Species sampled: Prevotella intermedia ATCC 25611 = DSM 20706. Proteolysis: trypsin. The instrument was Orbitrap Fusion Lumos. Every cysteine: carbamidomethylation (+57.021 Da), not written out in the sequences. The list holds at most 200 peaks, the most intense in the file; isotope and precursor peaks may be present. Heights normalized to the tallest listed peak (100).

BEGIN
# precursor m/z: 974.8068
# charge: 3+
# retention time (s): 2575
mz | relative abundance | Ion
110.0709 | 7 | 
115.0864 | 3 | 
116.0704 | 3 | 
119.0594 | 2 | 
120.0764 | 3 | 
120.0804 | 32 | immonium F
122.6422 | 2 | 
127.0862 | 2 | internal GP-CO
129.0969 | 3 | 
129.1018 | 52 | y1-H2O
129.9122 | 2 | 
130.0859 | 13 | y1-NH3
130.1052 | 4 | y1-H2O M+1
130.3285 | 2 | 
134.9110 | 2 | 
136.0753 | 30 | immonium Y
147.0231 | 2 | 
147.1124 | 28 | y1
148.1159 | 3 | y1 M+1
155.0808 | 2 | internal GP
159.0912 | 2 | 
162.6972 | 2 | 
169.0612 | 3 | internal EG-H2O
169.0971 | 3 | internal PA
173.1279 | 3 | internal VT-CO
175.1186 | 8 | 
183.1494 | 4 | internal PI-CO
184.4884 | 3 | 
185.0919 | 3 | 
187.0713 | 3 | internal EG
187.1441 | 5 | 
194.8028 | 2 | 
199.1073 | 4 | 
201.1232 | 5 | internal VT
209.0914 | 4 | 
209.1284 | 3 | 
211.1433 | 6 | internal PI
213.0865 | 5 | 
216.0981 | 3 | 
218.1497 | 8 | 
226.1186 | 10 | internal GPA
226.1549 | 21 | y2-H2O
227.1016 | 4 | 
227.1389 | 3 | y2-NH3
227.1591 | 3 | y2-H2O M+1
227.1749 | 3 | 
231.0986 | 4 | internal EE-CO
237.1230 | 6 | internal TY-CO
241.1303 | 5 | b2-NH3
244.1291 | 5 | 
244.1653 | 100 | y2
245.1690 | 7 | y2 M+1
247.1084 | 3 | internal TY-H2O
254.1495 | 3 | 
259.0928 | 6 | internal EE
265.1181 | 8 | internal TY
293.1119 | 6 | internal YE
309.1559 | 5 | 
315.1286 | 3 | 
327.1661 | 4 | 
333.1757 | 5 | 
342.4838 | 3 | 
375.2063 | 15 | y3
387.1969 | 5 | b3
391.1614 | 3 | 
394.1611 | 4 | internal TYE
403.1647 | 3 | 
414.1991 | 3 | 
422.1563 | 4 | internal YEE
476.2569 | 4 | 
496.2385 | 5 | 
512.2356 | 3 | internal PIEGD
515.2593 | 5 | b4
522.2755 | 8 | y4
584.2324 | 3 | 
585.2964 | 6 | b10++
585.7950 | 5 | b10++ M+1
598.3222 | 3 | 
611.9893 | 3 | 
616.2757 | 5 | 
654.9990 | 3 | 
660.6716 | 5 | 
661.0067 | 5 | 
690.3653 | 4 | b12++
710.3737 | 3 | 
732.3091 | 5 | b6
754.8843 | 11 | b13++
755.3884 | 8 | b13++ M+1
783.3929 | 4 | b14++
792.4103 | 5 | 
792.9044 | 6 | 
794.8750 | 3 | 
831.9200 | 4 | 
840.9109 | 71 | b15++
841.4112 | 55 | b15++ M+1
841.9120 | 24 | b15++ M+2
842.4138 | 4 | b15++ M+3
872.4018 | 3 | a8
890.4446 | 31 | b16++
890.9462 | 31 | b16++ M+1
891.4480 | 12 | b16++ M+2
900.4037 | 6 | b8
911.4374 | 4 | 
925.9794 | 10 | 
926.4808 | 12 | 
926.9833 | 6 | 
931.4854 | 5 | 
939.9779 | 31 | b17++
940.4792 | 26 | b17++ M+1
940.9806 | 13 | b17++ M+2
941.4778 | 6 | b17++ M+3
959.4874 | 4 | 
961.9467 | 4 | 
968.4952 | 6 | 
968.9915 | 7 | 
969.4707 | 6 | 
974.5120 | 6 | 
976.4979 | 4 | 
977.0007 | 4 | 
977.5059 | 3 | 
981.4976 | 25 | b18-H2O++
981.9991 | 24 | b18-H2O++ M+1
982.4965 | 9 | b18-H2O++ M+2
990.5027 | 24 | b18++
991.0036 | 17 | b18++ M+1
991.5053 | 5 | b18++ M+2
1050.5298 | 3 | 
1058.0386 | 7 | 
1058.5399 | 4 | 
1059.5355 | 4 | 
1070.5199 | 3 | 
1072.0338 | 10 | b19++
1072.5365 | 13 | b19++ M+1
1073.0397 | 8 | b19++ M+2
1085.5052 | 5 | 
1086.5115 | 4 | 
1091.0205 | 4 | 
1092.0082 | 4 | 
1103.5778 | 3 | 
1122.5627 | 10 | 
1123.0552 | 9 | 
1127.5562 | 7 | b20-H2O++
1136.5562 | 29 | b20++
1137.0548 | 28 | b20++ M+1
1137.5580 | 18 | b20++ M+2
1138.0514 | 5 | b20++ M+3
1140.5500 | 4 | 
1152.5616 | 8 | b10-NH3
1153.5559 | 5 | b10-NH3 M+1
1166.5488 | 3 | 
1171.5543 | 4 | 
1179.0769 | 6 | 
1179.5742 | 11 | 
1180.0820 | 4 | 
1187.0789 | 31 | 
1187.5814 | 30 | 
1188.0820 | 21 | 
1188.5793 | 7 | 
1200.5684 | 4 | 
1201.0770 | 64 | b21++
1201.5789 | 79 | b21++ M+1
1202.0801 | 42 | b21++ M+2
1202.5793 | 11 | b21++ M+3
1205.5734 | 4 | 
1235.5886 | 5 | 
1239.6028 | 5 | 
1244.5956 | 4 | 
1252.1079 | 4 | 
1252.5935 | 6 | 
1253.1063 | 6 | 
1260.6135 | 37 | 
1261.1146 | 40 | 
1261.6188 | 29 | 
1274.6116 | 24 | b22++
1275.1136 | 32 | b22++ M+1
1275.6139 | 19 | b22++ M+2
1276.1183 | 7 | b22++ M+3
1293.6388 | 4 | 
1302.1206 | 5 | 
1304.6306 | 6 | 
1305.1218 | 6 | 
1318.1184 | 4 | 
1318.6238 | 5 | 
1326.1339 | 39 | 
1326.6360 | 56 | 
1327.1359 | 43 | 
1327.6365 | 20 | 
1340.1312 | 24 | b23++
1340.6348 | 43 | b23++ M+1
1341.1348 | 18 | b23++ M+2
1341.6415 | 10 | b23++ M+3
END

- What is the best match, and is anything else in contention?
  TREQCGPALRPIEGDVVTYEEFMPK
How sure: 99%

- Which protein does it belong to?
  Formate acetyltransferase (pflB, A0A2G8I7X0), residues 446 to 470 (other genes whose proteins hold it: 2).